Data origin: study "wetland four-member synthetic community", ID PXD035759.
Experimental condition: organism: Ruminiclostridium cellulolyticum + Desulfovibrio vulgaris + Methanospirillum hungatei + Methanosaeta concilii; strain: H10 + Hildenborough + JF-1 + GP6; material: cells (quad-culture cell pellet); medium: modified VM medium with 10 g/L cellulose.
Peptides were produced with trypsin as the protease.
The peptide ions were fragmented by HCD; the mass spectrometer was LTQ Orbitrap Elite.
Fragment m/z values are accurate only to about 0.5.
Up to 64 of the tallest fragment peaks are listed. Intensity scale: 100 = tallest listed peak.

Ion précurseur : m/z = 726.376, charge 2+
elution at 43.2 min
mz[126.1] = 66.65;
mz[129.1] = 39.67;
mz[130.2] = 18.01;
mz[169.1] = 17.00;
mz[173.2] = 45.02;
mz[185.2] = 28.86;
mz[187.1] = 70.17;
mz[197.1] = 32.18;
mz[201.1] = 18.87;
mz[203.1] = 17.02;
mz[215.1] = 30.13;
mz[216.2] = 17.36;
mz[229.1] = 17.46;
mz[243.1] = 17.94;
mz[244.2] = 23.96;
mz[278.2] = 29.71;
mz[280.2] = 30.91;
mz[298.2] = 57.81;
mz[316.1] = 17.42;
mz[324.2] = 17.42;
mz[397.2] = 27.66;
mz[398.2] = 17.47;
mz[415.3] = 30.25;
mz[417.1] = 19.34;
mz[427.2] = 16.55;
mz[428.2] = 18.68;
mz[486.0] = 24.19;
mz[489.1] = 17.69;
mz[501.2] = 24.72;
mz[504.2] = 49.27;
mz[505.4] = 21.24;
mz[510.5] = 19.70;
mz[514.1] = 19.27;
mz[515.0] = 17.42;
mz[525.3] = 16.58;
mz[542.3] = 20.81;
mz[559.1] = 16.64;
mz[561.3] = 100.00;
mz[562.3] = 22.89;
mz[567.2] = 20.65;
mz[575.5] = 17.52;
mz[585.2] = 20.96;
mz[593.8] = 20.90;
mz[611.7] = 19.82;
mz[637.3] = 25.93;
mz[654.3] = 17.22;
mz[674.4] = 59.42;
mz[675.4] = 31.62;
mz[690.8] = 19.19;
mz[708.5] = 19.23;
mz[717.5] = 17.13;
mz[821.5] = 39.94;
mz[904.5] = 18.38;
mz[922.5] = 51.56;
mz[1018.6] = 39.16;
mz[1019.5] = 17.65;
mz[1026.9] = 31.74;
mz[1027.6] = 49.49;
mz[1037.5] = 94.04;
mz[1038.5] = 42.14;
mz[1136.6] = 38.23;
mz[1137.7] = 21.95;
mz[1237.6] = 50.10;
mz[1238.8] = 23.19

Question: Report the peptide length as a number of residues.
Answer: It has 13 residues.

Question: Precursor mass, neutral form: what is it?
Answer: Take the m/z, subtract 1.00728, multiply what remains by 2, and you get 1450.737 Da.

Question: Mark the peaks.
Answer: y2 at 278.2, y4 at 504.2, y5 at 561.3, y6 at 674.4, y7 at 821.5, y8 at 922.5, y9 at 1037.5, y10 at 1136.6, y11 at 1237.6, b2 at 215.1, b3 at 316.1, b4 at 415.3, y1-H2O at 129.1, b2-H2O at 197.1, b3-H2O at 298.2, b4-H2O at 397.2, b10-H2O at 1027.6, a2 at 187.1, precursor-H2O^2+ at 717.5, y5 M+1 at 562.3, y6 M+1 at 675.4, y9 M+1 at 1038.5, y10 M+1 at 1137.7, y11 M+1 at 1238.8

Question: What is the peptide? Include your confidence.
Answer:
1. LTTVDTFLGPEMK, 99%

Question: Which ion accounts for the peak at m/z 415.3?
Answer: The peak at m/z 415.3 belongs to b4, i.e. the first 4 residues (LTTV), charge 1+.

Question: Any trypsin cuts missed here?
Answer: No.

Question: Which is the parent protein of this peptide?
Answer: Carbamoyl phosphate synthase large chain (carB, B8I8A8, Ruminiclostridium cellulolyticum), residues 898 to 910.